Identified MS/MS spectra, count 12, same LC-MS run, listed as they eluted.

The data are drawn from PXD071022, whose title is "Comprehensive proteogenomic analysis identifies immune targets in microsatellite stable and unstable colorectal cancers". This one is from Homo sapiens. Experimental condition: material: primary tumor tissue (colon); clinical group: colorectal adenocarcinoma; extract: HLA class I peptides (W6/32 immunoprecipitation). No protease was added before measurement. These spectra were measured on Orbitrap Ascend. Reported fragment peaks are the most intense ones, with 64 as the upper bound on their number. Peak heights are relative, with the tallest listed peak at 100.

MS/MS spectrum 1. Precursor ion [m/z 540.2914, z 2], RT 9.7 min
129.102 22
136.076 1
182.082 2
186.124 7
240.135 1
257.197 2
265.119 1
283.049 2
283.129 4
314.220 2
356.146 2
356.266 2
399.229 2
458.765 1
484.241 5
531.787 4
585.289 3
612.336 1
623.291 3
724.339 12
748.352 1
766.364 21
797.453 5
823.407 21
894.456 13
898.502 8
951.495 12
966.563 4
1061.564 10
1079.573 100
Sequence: GKKPEEKTY, confident, 99%
Labelled peaks: y1 = 182.082, y2 = 283.129, y6 = 766.364, y7 = 894.456, b2 = 186.124, b3 = 314.220, b7 = 797.453, b7++ = 399.229, b8 = 898.502, y2-H2O = 265.119, y6-H2O = 748.352, prec = 1079.573, int. PEE = 356.146, int. KPEE = 484.241, int. PEEKT = 585.289, immonium Y = 136.076

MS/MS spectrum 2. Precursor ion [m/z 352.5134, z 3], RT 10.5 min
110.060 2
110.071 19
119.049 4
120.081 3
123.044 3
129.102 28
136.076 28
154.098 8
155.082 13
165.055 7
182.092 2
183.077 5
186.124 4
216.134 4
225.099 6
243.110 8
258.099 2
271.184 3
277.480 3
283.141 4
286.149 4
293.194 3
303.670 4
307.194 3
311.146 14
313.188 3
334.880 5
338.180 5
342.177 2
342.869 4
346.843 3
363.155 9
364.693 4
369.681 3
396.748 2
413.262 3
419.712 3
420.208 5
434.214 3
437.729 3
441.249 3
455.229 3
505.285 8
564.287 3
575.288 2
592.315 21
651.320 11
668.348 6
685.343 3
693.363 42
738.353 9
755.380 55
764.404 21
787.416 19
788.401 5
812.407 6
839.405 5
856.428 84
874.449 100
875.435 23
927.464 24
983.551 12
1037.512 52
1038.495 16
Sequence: QATSSRRSY, confident, 99%
Labelled peaks: y5 = 668.348, y6 = 755.380, y7 = 856.428, y7+++ = 286.149, y8 = 927.464, b7 = 787.416, b8 = 874.449, b8++ = 437.729, y4-NH3 = 564.287, y5-NH3 = 651.320, y6-NH3 = 738.353, y6-NH3++ = 369.681, y7-NH3 = 839.405, y7-H2O++ = 419.712, y7-NH3++ = 420.208, y8-H2O++ = 455.229, b2-H2O = 182.092, b2-NH3 = 183.077, b3-H2O = 283.141, immonium Y = 136.076

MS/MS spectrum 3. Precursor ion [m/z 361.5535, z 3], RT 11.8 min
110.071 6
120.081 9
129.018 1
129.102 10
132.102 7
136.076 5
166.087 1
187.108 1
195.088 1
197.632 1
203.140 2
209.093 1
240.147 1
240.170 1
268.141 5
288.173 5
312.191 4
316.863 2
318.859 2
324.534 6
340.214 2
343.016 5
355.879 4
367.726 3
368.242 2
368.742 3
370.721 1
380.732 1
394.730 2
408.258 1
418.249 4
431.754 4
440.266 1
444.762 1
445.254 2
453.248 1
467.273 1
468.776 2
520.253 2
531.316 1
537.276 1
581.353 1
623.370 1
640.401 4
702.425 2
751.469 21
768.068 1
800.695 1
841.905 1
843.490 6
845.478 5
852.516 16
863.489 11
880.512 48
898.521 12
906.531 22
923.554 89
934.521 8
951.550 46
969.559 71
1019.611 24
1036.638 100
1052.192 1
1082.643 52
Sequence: (-17.03)-QRKARKEAL, confident, 99%
Labelled peaks: y1 = 132.102, y2 = 203.140, y7++ = 408.258, b2 = 268.141, b4 = 467.273, b5 = 623.370, b5++ = 312.191, b6 = 751.469, b7 = 880.512, b8 = 951.550, b6-NH3++ = 367.726, b7-NH3 = 863.489, b7-H2O++ = 431.754, b8-NH3 = 934.521, a2 = 240.147, a3 = 368.242, a7 = 852.516, a8 = 923.554, prec-NH3+++ = 355.879, prec = 1082.643

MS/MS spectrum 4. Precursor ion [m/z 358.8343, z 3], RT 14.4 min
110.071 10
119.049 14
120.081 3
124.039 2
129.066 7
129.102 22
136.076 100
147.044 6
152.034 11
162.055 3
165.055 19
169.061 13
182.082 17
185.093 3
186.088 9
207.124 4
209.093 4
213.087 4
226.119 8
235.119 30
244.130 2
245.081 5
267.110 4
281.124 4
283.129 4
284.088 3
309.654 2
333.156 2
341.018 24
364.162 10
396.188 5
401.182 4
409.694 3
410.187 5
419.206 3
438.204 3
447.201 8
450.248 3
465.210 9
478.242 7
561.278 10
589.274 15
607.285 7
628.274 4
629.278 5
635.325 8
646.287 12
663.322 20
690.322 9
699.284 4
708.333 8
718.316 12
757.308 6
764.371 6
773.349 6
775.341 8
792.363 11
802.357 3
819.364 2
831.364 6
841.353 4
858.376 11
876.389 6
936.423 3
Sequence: GQDKPHETY, confident, 99%
Labelled peaks: y1 = 182.082, y2 = 283.129, y5 = 646.287, b2 = 186.088, b6 = 663.322, b7 = 792.363, y5-H2O = 628.274, b2-NH3 = 169.061, b3-NH3 = 284.088, b7-NH3 = 775.341, b8-NH3 = 876.389, b8-H2O++ = 438.204, a6 = 635.325, a7 = 764.371, int. PHE = 364.162, int. PHET = 465.210, int. DKPH = 478.242, immonium H = 110.071, immonium Y = 136.076

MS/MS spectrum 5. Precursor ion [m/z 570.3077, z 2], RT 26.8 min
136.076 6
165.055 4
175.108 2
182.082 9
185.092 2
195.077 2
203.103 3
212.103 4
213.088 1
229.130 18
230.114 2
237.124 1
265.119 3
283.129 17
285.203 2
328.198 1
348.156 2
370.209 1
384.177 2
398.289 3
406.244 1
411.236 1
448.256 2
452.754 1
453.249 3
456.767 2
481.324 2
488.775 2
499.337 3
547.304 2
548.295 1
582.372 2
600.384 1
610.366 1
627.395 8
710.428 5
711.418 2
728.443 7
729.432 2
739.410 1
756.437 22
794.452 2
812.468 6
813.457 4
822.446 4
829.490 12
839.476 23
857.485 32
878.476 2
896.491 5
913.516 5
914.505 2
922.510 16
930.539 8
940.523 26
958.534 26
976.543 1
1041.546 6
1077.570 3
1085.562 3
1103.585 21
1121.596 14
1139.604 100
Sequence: RKLTQETTY, confident, 99%
Labelled peaks: y1 = 182.082, y2 = 283.129, y3 = 384.177, b2 = 285.203, b3 = 398.289, b4 = 499.337, b5 = 627.395, b6 = 756.437, b7 = 857.485, b8 = 958.534, y2-H2O = 265.119, b4-H2O = 481.324, b5-NH3 = 610.366, b6-NH3 = 739.410, b6-NH3++ = 370.209, b7-H2O = 839.476, b8-H2O = 940.523, a6 = 728.443, a7 = 829.490, a8 = 930.539, prec = 1139.604, immonium Y = 136.076

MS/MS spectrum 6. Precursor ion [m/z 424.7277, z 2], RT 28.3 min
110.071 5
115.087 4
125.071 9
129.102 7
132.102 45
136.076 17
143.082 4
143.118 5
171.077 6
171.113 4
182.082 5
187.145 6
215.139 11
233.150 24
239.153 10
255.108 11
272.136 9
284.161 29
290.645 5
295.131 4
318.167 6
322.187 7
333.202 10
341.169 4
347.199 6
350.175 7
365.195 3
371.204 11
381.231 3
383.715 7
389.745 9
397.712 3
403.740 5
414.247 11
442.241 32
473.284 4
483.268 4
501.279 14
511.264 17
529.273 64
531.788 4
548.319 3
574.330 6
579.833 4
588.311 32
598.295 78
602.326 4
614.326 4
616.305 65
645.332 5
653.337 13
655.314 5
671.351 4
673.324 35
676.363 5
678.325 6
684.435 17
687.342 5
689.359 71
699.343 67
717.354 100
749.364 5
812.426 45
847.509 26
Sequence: DRVASSTL, confident, 99%
Labelled peaks: y1 = 132.102, y2 = 233.150, b2 = 272.136, b3 = 371.204, b4 = 442.241, b5 = 529.273, b6 = 616.305, b7 = 717.354, y2-H2O = 215.139, b2-NH3 = 255.108, b5-H2O = 511.264, b6-H2O = 598.295, b7-H2O = 699.343, b7-H2O++ = 350.175, a4 = 414.247, a5 = 501.279, a6 = 588.311, a7 = 689.359, int. VA-CO = 143.118, int. VA = 171.113

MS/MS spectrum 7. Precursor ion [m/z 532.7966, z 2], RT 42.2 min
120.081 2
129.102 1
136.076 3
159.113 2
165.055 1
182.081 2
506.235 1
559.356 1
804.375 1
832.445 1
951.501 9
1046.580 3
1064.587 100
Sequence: YARDGLRTL, fairly confident, 90%
Labelled peaks: y5 = 559.356, b4 = 506.235, b7 = 832.445, prec = 1064.587, immonium Y = 136.076

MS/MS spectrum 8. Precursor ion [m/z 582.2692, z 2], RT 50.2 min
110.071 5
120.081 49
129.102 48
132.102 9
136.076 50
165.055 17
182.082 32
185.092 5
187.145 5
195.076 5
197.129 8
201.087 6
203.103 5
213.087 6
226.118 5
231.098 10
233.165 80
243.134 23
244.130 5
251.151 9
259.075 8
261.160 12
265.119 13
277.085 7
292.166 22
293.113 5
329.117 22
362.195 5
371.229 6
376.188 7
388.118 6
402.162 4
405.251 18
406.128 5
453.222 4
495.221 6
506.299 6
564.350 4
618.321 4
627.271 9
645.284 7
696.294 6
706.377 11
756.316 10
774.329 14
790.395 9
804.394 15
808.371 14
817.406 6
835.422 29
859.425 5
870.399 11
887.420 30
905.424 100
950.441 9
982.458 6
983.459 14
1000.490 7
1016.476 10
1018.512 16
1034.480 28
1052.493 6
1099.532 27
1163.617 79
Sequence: YKITAEEM(+15.99)Y, confident, 99%
Labelled peaks: y1 = 182.082, y2 = 329.117, b2 = 292.166, b3 = 405.251, b4 = 506.299, b6 = 706.377, b7 = 835.422, b8 = 982.458, y2-CH4SO = 265.119, y7-CH4SO = 808.371, b7-H2O = 817.406, immonium Y = 136.076

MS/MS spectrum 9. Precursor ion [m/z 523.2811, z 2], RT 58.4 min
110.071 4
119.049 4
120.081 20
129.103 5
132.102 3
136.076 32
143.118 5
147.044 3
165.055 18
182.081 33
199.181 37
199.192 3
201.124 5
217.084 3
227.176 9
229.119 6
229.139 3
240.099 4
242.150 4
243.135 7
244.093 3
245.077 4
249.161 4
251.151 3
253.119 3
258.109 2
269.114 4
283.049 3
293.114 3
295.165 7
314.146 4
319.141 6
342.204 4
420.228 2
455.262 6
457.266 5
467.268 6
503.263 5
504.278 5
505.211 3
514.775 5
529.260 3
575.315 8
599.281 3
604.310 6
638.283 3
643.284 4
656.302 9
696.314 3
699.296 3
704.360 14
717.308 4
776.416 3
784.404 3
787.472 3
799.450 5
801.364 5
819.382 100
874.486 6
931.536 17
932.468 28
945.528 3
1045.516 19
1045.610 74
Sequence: ILDEAERSL, confident, 98%
Labelled peaks: y1 = 132.102, y4 = 504.278, y5 = 575.315, y6 = 704.360, y7 = 819.382, y8 = 932.468, b2 = 227.176, b3 = 342.204, y2-H2O = 201.124, a2 = 199.181

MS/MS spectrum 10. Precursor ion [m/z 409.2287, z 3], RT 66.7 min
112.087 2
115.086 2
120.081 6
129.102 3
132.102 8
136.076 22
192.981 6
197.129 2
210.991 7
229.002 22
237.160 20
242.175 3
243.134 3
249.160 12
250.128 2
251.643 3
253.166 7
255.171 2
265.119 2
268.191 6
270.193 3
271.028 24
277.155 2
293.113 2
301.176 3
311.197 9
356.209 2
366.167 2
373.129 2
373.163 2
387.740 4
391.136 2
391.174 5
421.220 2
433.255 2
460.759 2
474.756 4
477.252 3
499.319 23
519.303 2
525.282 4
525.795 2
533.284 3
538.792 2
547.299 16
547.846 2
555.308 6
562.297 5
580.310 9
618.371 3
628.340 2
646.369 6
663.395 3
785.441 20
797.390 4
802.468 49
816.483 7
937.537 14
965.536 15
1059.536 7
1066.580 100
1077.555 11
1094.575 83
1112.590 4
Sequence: LRYNVRYEL, confident, 99%
Labelled peaks: y1 = 132.102, y4 = 580.310, y8 = 1112.590, b2 = 270.193, b3 = 433.255, b4 = 547.299, b5 = 646.369, b6 = 802.468, b7 = 965.536, b8 = 1094.575, y2-H2O = 243.134, y4-H2O = 562.297, b2-NH3 = 253.166, b6-NH3 = 785.441, b7-NH3++ = 474.756, b8-NH3 = 1077.555, a4 = 519.303, a5 = 618.371, a7 = 937.537, a8 = 1066.580, int. YE-CO = 265.119, int. YE = 293.113, int. RYNV = 533.284, immonium R-NH3 = 112.087, immonium Y = 136.076

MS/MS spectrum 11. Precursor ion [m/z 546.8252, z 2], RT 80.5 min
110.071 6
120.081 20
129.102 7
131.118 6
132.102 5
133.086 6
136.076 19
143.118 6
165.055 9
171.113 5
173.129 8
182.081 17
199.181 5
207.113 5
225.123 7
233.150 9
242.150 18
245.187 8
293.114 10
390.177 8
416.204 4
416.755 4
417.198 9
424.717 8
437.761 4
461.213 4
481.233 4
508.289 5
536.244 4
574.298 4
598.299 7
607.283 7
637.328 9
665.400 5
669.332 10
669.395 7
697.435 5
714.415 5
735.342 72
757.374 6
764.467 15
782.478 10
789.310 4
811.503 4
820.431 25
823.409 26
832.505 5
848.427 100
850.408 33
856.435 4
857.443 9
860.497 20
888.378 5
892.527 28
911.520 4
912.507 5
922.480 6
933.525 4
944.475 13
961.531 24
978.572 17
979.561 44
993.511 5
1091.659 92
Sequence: ISQVRLYTL, confident, 99%
Labelled peaks: y1 = 132.102, y2 = 233.150, y5 = 665.400, y6 = 764.467, y7 = 892.527, y8 = 979.561, b6 = 697.435, b7 = 860.497, y7-H2O++ = 437.761, a2 = 173.129, a7 = 832.505, immonium Y = 136.076
Apparently also in the isolation window: IQFEIAHAY (2+), giving y1 = 182.081, b2 = 242.150, y3 = 390.177, y4 = 461.213, y5 = 574.298, y7 = 850.408

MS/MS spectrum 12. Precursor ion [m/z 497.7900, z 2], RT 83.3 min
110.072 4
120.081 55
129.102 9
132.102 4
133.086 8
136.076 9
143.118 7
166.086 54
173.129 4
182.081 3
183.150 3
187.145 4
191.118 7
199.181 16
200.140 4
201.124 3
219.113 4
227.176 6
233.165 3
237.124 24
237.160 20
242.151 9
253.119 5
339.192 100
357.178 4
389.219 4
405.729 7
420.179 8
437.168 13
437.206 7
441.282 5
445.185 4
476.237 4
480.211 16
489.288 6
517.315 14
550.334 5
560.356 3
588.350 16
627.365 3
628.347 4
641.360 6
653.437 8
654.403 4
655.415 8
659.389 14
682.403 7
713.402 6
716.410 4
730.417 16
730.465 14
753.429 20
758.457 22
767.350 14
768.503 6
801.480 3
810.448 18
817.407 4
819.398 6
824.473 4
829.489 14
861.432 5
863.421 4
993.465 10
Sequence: IQKAFAVAF, confident, 99%
Labelled peaks: y1 = 166.086, y2 = 237.124, y7 = 753.429, b2 = 242.151, b4 = 441.282, b5 = 588.350, b6 = 659.389, b7 = 758.457, b8 = 829.489, y2-H2O = 219.113, y4-H2O = 389.219, a5 = 560.356, a7 = 730.465, immonium F = 120.081